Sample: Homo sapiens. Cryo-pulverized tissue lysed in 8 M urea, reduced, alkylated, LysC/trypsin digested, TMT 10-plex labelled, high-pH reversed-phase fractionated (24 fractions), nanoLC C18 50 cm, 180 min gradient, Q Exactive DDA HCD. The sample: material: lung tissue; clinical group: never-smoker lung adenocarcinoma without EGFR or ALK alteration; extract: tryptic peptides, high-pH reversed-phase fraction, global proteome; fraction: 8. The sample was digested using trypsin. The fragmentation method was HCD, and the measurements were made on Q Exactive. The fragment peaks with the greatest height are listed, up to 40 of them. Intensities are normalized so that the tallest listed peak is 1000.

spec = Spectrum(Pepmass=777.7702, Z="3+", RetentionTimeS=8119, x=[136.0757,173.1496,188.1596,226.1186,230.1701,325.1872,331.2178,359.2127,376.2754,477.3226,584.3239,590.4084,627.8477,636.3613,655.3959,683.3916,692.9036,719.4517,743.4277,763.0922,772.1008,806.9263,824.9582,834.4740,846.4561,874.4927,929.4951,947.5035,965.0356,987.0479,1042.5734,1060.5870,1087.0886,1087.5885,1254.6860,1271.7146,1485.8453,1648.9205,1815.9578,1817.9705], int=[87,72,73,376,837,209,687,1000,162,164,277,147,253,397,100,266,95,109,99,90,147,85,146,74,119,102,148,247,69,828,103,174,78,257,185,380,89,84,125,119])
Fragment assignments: 376.2754 = y1, 477.3226 = y2, 590.4084 = y3, 719.4517 = y4, 834.4740 = y5, 1271.7146 = y9, 636.3613 = y9++, 692.9036 = y10++, 1485.8453 = y11, 743.4277 = y11++, 1648.9205 = y12, 824.9582 = y12++, 874.4927 = y13++, 987.0479 = y15++, 359.2127 = b1, 584.3239 = b3, 683.3916 = b4, 846.4561 = b5, 947.5035 = b6, 1060.5870 = b7, 1254.6860 = b9, 806.9263 = b12++, 627.8477 = y9-NH3++, 929.4951 = b6-H2O, 1042.5734 = b7-H2O, 331.2178 = a1, 655.3959 = a4, 772.1008 = precursor-NH3+++, 226.1186 = internal PQ, 325.1872 = internal PQV, 136.0757 = imm(Y), 230.1701 = cleaved tag
Candidate: [TMT6plex]-EPQVYTLPPSRDELTK[TMT6plex]
Match confidence: 0.99
Other possibilities: none in contention
PTMs: a TMT 6/10/11-plex tag on the N-terminus and a TMT 6/10/11-plex tag on K16; Theoretical neutral mass: 2330.2888 Da; Mass error: +0.0 ppm; Cleavages seen: 12 of 15; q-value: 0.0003; Precursor neutral mass: 2330.289 Da; Order not shown by the fragments: P2-Q3, S10-R11